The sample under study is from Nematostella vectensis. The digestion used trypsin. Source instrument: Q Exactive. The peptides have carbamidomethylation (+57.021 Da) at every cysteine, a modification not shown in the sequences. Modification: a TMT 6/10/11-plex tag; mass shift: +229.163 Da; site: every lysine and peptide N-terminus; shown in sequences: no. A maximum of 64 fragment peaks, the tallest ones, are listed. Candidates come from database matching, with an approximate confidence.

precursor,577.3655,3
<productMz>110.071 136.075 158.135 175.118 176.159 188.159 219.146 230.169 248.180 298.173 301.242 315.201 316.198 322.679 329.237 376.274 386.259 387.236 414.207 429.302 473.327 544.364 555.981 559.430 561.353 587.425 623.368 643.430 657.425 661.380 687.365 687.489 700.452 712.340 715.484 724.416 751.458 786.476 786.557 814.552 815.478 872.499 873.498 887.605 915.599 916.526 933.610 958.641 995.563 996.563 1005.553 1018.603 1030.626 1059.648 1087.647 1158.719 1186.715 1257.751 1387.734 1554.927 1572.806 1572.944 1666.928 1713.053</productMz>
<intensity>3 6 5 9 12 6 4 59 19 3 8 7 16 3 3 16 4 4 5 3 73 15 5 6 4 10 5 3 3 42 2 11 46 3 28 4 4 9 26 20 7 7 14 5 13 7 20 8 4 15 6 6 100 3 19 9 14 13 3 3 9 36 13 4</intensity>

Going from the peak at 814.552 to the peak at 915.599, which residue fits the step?
It works out to 101.047, which fits threonine (T) (residue mass 101.048).

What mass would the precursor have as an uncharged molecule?
The calculation (m/z − 1.00728) × 3 returns 1729.075 Da.

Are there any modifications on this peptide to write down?
Yes (deamidation on N5).

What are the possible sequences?
KQVTN[Deamidated]GVAPK (0.99)

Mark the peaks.
376.27  y1
473.33  y2
544.36  y3
643.43  y4
700.45  y5
815.48  y6
916.53  y7
587.43  b1
715.48  b2
814.55  b3
915.60  b4
1030.63  b5
1087.65  b6
1186.72  b7
1257.75  b8
559.43  a1
687.49  a2
786.56  a3
887.61  a4
1059.65  a6
1158.72  a7
230.17  intact tag

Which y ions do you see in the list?
y1, y2, y3, y4, y5, y6 and y7.

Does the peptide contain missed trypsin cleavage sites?
n = 1; after K1.

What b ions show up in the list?
b1, b2, b3, b4, b5, b6, b7 and b8.

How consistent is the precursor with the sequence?
The theoretical value, m/z 577.3642, yields a relative error of +2.3 ppm.